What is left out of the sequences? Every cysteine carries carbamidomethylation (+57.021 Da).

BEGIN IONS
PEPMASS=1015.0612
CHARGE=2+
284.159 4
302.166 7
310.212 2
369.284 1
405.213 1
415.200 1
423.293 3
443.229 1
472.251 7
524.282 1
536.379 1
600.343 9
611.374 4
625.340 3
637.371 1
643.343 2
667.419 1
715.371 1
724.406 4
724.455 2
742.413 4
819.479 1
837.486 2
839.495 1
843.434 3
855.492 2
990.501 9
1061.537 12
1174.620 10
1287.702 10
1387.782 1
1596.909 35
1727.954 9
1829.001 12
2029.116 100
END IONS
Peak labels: 472.251 is y4; 600.343 is y5 +K; 715.371 is y6 +D; 843.434 is y7 +Q; 990.501 is y8 +F; 1061.537 is y9 +A; 1174.620 is y10 +L; 1287.702 is y11 +L; 1596.909 is y14 +PLV; 1727.954 is y15 +M; 1829.001 is y16 +T; 302.166 is b3 +SIT; 643.343 is b6 +MPL; 742.413 is b7 +V; 855.492 is b8 +L; 284.159 is b3-H2O; 415.200 is b4-H2O; 625.340 is b6-H2O; 724.406 is b7-H2O; 837.486 is b8-H2O; 2029.116 is p; 310.212 is internal PLV; 423.293 is internal PLVL; 443.229 is internal ITMP; 536.379 is internal PLVLL
Proposed peptides:
#1 SITMPLVLLAFQDKPEAR (firm, 99%)
Mods: none
Chemical formula: C92H153N23O26S
Explained intensity: 94%
Bonds covered: 12 of 17
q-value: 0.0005
Protein's organism: Mus musculus
Neutral mass: 2028.108 Da
Order not shown by the fragments: S1-I2, P5-L6, P15-R18

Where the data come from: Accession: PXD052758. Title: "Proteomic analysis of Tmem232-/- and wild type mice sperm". Derived from Mus musculus. Experimental condition: material: sperm from caudal epididymis; time: 8 weeks old; multiplexed genotypes: Tmem232 knockout and wild type. enzyme=trypsin. The mass spectrometer was timsTOF Pro. These are deconvoluted peaks, so an ion of higher charge, the precursor included, can appear at its 1+ m/z.